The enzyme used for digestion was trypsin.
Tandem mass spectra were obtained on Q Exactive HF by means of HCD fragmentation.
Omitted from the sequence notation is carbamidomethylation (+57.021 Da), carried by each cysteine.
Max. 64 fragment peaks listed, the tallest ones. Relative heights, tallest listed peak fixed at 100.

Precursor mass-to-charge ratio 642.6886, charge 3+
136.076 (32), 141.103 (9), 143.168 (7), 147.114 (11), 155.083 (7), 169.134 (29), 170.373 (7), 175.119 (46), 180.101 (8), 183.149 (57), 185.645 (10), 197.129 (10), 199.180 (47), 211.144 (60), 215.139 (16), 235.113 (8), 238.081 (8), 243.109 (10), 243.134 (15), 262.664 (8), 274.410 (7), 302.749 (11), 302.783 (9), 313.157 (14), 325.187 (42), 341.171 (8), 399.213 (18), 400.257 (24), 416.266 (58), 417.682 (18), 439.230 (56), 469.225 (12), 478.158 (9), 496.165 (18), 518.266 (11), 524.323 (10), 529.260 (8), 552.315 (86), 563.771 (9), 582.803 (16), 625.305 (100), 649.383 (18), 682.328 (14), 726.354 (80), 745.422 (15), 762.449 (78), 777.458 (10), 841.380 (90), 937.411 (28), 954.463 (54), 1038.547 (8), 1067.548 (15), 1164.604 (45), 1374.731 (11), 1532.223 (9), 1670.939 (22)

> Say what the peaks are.
a2: 169.13
y1: 175.12
internal-IP-CO: 183.15
b2: 197.13
internal-IP: 211.14
internal-QN: 243.11
y5^2: 313.16
b3: 325.19
y3: 399.21
b4: 439.23
y8-NH3^2: 469.23
a5: 524.32
b5: 552.32
y10^2: 582.80
y5: 625.31
y6: 726.35
b7-NH3: 745.42
b7: 762.45
y7: 841.38
y8: 954.46
y9: 1067.55
y10: 1164.60
y12: 1374.73

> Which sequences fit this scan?
PVQNIPLPLIDTPESHR, secure

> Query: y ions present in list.
y1, y3, y5, y6, y7, y8, y9, y10 and y12.

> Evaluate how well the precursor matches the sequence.
Calculated m/z: 642.6863; error: +3.6 ppm.